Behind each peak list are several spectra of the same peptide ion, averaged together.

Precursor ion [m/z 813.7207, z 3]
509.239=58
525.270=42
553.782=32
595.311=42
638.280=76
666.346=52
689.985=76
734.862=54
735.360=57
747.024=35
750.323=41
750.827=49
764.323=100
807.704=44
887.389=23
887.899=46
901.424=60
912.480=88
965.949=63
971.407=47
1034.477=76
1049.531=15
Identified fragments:
595.311  y5
666.346  y6 +A
912.480  y8 +VF
1049.531  y9 +H
525.270  y9^2
553.782  y10^2 +G
734.862  y13^2 +SQF
901.424  y16^2 +FAD
965.949  y17^2 +E
1034.477  y18^2 +H
509.239  b6
638.280  b7 +E
971.407  b10 +FAD
764.323  b15^2
887.389  b17^2 +VF
807.704  parent-18^3
735.360  y13^2 13C
887.899  b17^2 13C
Top candidate: SGGGIHEFADSQFGHVFAYGLSR
Reliability: good
PTMs: none
Formula: C110H155N31O33
Calculated monoisotopic mass: 2438.1404 Da
Intensity explained: 83%

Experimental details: The sample under study is from Zea mays. Fragment ions were generated by CID.